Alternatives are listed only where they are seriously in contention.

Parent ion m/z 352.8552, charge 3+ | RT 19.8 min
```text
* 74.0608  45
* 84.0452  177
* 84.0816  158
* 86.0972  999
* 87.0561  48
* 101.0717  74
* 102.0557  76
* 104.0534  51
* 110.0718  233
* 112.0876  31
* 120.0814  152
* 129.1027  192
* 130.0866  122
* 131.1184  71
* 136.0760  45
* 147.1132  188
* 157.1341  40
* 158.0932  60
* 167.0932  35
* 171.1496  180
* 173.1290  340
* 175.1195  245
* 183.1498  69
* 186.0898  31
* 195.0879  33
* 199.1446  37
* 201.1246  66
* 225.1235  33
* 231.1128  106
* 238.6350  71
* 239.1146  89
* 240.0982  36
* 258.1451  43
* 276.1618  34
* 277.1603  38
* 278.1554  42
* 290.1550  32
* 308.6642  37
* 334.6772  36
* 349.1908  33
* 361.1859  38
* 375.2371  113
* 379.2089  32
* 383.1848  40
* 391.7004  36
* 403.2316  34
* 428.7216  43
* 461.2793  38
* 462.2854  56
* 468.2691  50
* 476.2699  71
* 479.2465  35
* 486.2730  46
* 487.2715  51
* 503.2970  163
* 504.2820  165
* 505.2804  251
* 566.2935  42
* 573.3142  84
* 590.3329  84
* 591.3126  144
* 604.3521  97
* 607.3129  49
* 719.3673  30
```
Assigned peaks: 147.1132: y1+ | 74.0608: y1++ | 278.1554: y2+ | 349.1908: y3+ | 590.3329: y5+ | 719.3673: y6+ | 428.7216: y7++ | 479.2465: y8++ | 201.1246: b2+ | 129.1027: y1-H2O+ | 130.0866: y1-NH3+ | 573.3142: y5-NH3+ | 173.1290: a2+ | 84.0452: imm E-H2O | 84.0816: imm K-NH3 | 86.0972: imm L/I | 101.0717: imm Q | 102.0557: imm E | 104.0534: imm M | 110.0718: imm H
Match: VTHELQAMK
Assignment confidence: confident, 99%
Mods: none; Error: +0.4 ppm; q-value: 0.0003; Source protein: 26S proteasome regulatory subunit 6A (PSMC3, P17980); Protein's organism: Homo sapiens

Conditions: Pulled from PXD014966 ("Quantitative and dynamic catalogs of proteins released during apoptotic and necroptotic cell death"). Organism: Homo sapiens. Experimental condition: time: 1 h; method: label-free. The sample was digested using trypsin. The peptide ions were fragmented by HCD.